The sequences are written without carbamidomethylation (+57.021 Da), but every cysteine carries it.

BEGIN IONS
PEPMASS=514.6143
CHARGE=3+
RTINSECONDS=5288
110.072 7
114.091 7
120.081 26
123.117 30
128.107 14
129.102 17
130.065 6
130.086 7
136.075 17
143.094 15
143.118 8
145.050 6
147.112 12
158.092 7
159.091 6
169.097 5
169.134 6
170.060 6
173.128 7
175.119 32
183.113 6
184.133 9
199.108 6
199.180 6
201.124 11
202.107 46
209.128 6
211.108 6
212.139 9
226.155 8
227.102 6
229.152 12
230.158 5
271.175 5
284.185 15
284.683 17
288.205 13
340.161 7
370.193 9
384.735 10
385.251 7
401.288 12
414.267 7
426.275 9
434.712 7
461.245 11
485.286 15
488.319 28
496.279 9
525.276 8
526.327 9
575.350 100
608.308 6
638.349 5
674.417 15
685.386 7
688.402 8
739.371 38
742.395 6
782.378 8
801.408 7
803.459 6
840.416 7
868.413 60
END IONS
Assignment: [Delta:H(2)C(2)]-NLRDVDEVSSLLR
Probability correct: 80%
Other candidates: none of these (20%)
Precursor neutral mass: 1540.821 Da
Ions assigned:
| m/z | ion |
|---|---|
| 175.12 | y1 |
| 288.21 | y2 |
| 401.29 | y3 |
| 488.32 | y4 |
| 575.35 | y5 |
| 674.42 | y6 |
| 803.46 | y7 |
| 525.28 | b4 |
| 739.37 | b6 |
| 370.19 | b6++ |
| 868.41 | b7 |
| 434.71 | b7++ |
| 158.09 | y1-NH3 |
| 271.18 | y2-NH3 |
| 226.16 | a2 |
| 840.42 | a7 |
| 173.13 | int SL-CO |
| 183.11 | int SL-H2O |
| 201.12 | int SL |

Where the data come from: This one is from Mus musculus. Conditions of this sample: strain: C57BL/6; material: jejunum enterocytes. Protease used: trypsin. The data were collected using HCD fragmentation.